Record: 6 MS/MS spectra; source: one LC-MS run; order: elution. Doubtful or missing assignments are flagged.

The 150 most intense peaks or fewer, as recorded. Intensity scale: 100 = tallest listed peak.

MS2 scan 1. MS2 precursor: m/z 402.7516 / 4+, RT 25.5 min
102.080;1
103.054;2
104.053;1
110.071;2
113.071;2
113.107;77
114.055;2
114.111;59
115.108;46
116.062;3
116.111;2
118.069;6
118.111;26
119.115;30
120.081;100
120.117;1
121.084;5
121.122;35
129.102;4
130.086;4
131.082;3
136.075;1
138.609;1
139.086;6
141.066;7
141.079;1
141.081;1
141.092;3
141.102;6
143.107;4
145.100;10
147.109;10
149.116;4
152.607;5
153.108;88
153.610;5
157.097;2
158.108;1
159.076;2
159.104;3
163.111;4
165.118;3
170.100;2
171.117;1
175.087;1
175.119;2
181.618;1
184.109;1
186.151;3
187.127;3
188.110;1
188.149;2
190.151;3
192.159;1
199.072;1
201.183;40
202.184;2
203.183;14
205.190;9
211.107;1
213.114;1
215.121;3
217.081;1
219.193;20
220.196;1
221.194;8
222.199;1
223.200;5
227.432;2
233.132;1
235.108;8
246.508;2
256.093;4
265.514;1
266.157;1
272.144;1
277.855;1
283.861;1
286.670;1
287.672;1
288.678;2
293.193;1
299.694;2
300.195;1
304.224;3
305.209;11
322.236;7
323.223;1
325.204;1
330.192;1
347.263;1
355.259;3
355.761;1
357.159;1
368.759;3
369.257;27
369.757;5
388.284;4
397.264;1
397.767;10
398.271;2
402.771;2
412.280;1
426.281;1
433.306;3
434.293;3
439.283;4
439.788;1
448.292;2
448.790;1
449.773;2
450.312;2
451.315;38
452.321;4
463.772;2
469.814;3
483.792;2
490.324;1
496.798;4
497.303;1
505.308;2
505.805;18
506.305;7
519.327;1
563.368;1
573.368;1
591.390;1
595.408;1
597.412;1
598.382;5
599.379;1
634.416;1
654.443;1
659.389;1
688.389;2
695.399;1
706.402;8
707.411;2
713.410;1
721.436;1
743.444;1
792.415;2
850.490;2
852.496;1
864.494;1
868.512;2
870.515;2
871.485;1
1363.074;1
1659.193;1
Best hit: no peptide assigned

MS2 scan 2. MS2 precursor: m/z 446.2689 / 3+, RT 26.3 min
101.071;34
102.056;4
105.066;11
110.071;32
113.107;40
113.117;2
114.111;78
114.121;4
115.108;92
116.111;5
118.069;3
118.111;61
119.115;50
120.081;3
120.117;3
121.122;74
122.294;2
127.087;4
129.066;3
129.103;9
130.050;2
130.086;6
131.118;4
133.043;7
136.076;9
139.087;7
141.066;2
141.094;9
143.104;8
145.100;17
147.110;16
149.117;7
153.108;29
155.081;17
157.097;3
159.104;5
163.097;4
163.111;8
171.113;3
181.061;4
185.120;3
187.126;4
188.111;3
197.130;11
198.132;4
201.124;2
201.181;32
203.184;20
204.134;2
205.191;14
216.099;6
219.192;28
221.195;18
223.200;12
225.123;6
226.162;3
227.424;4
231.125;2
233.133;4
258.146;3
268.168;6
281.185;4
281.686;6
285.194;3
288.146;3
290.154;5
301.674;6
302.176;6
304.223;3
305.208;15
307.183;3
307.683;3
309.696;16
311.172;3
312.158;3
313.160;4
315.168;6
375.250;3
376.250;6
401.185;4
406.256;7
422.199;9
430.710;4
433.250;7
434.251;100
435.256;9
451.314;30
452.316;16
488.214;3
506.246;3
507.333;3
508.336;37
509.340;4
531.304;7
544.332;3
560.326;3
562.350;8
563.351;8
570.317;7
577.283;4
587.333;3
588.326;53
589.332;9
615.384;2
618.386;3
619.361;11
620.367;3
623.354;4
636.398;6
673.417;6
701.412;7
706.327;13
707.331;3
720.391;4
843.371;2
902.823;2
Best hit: [iTRAQ8plex]-EPGLQGK[iTRAQ8plex]
Probability correct: 85%
Fragment assignments: b1 at 434.251, tag reporter at 115.108, tag reporter at 114.111, tag reporter at 121.122, tag reporter at 118.111, b3 at 588.326, tag reporter at 119.115, tag reporter at 113.107, y2 at 508.336, immonium Q at 101.071, y1 at 451.314, y1 isotope at 452.316, intact tag at 305.208, y3-NH3 at 619.361, b1 isotope at 435.256, b3 isotope at 589.332, b3-H2O at 570.317, a1 at 406.256, b4 at 701.412, b2 at 531.304, a4 at 673.417, y3 at 636.398, tag reporter at 116.111, y2 isotope at 509.340, tag reporter at 114.121, immonium E at 102.056, a3 at 560.326, y1^2+ at 226.162, y3-NH3 isotope at 620.367, y3-H2O at 618.386, tag reporter at 120.117, tag reporter at 113.117

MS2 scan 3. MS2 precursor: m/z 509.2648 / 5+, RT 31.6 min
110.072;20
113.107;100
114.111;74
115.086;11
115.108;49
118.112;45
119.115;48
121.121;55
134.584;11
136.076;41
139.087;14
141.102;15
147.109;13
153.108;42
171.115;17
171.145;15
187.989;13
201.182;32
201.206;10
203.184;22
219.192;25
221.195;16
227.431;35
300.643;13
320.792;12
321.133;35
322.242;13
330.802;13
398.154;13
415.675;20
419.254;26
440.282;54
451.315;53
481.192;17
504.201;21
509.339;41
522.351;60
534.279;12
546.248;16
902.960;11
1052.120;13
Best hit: unknown

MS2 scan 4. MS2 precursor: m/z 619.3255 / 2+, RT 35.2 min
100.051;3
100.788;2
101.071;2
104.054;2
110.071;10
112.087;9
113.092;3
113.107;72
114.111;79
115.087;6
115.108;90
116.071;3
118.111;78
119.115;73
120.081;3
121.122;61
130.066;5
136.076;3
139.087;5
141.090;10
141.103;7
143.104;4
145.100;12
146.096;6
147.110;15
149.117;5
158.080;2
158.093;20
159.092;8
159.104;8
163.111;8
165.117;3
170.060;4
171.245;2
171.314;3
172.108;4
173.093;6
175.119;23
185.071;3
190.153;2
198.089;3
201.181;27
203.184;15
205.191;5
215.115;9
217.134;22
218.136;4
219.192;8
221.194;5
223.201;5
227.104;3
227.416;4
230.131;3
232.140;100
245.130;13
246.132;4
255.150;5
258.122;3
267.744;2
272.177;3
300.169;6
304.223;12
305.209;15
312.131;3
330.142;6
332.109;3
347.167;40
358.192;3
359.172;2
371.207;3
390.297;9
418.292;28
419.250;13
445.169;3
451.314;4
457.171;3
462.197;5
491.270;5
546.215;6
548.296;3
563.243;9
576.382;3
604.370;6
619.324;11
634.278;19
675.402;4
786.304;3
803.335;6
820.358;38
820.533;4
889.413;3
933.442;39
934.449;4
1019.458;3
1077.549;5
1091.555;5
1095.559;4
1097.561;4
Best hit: [iTRAQ8plex]-IWATDDGR
Probability correct: 95%
Fragment assignments: y2 at 232.140, tag reporter at 115.108, tag reporter at 114.111, tag reporter at 118.111, tag reporter at 119.115, tag reporter at 113.107, tag reporter at 121.122, y3 at 347.167, y7 at 820.358, b1 at 418.292, y1 at 175.119, y1-NH3 at 158.093, y6 at 634.278, prec^2+ at 619.324, a1 at 390.297, immonium R-NH3 at 112.087, y5 at 563.243, y2-NH3 at 215.115, immonium W at 159.092, y7-NH3 at 803.335, int(AT) at 173.093, y3-NH3 at 330.142, b2 at 604.370, y5-NH3 at 546.215, y4 at 462.197, int(WA) at 258.122, y4-NH3 at 445.169, int(TDD) at 332.109, a2 at 576.382, int(WAT) at 359.172

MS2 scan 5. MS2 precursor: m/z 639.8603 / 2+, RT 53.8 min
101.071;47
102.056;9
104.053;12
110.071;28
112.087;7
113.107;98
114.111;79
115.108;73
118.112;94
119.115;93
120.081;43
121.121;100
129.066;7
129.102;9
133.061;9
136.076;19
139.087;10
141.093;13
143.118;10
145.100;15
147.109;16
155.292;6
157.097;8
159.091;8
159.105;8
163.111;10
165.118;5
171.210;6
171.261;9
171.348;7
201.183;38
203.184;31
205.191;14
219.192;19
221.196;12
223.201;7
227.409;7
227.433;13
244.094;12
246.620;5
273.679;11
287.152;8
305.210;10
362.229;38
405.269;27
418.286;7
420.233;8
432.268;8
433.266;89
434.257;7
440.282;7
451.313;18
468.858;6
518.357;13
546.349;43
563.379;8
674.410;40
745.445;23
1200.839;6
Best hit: none found

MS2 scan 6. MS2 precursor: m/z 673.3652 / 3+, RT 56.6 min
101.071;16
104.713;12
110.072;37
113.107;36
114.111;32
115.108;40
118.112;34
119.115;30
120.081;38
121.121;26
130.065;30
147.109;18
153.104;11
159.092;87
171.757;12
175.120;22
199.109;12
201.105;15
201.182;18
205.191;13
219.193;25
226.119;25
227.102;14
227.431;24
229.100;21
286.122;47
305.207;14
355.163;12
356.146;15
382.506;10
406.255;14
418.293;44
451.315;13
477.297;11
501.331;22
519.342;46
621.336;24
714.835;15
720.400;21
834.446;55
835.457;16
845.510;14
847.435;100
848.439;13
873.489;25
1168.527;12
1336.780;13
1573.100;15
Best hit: not identified

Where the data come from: Sample: Capra hircus. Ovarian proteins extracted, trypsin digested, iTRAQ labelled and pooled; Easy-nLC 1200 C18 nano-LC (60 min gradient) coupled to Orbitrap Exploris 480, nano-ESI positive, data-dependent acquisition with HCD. Recorded for this sample: strain: Anhui white goat; material: ovary; itraq mix: prepubertal and pubertal ovaries. The protease here was trypsin.